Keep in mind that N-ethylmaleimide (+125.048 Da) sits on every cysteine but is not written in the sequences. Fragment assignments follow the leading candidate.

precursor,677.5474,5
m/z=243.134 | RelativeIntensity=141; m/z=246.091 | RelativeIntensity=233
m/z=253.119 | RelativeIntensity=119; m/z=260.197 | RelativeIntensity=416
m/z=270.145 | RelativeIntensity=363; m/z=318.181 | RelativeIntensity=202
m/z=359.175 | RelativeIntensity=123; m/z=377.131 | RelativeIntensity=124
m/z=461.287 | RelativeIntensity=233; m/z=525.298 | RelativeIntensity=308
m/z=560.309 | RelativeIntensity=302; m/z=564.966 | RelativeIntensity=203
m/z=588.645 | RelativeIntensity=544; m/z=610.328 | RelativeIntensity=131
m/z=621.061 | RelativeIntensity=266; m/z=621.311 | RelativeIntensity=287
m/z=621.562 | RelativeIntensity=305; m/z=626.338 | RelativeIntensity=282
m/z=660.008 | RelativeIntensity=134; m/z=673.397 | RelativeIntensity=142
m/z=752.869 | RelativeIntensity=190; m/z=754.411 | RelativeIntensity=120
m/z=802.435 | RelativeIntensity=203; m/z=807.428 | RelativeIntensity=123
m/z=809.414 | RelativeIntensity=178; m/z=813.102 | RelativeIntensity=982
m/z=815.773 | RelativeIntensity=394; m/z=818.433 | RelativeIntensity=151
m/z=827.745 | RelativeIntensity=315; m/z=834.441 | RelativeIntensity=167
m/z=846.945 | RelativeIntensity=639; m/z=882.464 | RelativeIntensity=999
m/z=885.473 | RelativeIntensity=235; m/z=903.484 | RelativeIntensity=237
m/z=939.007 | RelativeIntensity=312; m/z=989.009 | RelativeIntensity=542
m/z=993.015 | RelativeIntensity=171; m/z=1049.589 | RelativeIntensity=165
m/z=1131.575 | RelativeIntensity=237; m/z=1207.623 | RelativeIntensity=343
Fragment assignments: y2+ +LK (260.197), y10+ (1207.623), y13++ +TAK (754.411), y15++ +GA (818.433), y16++ +G (846.945), y16+++ (564.966), y17++ +A (882.464), y17+++ (588.645), y18++ +I (939.007), y23+++ (827.745), b3+ +LGF (318.181), b5+ +LE (560.309), b6+ +I (673.397), b7+ +E (802.435), b8+ +T (903.484), b10+ +PM (1131.575), b8-H2O+ (885.473), int LE (243.134), int MN (246.091), int NMI (359.175), int MMN (377.131)
ID: LGFLEIETPMMNMIAGGATAKPFVTHHNDLK
ID confidence: highly likely
Alternative assignments: -
Mods: none | Precursor error: +3.8 ppm | Share of listed intensity explained: 54% | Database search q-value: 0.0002 | Residues the ladder does not order: L1-F3, L4-E5, P9-M10, M11-M13, G17-A18, T19-K21, P22-D29, L30-K31

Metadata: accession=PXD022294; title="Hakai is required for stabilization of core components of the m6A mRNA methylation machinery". Derived from Drosophila melanogaster. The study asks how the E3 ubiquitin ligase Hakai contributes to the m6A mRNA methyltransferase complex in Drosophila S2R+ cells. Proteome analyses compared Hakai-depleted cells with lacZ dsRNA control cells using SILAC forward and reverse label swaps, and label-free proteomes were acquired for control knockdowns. Sample conditions: strain: S2R+; material: cells; silac mix: Hakai knockdown (heavy) vs lacZ control knockdown (light), forward. Digested with trypsin. The mass spectrometer used was Q Exactive Plus, with HCD as the fragmentation method.